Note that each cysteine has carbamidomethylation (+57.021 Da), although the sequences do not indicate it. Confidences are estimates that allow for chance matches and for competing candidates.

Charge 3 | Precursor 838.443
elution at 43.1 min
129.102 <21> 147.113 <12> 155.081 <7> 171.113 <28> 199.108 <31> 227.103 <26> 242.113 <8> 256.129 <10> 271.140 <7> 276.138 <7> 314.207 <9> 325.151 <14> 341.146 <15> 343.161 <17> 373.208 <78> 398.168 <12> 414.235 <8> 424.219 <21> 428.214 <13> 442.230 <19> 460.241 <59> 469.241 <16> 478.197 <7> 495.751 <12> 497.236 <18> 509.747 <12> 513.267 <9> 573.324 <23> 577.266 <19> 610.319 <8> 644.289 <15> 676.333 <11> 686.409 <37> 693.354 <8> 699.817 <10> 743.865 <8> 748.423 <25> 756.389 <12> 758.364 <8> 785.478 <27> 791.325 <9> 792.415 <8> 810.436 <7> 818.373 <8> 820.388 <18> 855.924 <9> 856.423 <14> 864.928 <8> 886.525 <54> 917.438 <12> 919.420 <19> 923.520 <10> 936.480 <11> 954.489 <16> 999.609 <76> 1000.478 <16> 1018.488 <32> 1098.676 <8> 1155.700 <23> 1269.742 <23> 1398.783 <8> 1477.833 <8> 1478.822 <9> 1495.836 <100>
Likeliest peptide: TPGSVSDM[Oxidation]KVPENGVLTVLISPEK
Probability correct: 99%
PTMs: oxidation on M8; Calculated monoisotopic mass: 2512.3095 Da; Explained intensity: 85%; Cleavage: one end was not made by the enzyme; Order taken from the database: T1-P2, S6-D7, P22-E23
Fragment annotation:
129.102 <21>[y1-18] 147.113 <12>[y1] 155.081 <7>[int. PG] 171.113 <28>[a2] 199.108 <31>[b2] 227.103 <26>[int. PE] 242.113 <8>[int. PGS] 256.129 <10>[b3] 271.140 <7>[int. NGV] 276.138 <7>[int. M[Oxidation]K] 314.207 <9>[int. VLT] 325.151 <14>[b4-18] 341.146 <15>[int. PEN] 343.161 <17>[b4] 373.208 <78>[y3] 398.168 <12>[int. PENG] 414.235 <8>[a5] 424.219 <21>[b5-18] 428.214 <13>[int. PGSVS] 442.230 <19>[b5] 460.241 <59>[y4] 469.241 <16>[?] 478.197 <7>[int. SDM[Oxidation]K] 495.751 <12>[?] 497.236 <18>[int. PENGV] 509.747 <12>[b10^2] 513.267 <9>[?] 573.324 <23>[y5] 577.266 <19>[?] 610.319 <8>[int. PENGVL] 644.289 <15>[b7] 676.333 <11>[?] 686.409 <37>[y6] 693.354 <8>[?] 699.817 <10>[b14-17^2] 743.865 <8>[?] 748.423 <25>[y14^2] 756.389 <12>[?] 758.364 <8>[?] 785.478 <27>[y7] 791.325 <9>[b8] 792.415 <8>[?] 810.436 <7>[?] 818.373 <8>[?] 820.388 <18>[?] 855.924 <9>[b17-18^2] 856.423 <14>[b17-17^2] 864.928 <8>[b17^2] 886.525 <54>[y8] 917.438 <12>[?] 919.420 <19>[b9] 923.520 <10>[?] 936.480 <11>[?] 954.489 <16>[b10-64] 999.609 <76>[y9] 1000.478 <16>[b10-18] 1018.488 <32>[b10] 1098.676 <8>[y10] 1155.700 <23>[y11] 1269.742 <23>[y12] 1398.783 <8>[y13] 1477.833 <8>[y14-18] 1478.822 <9>[y14-17] 1495.836 <100>[y14]

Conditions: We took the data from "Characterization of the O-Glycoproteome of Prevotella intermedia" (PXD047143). The material is from Prevotella intermedia ATCC 25611 = DSM 20706. The sample: strain: ATCC 25611. Proteolytic enzyme: trypsin. Acquired on Orbitrap Fusion Lumos.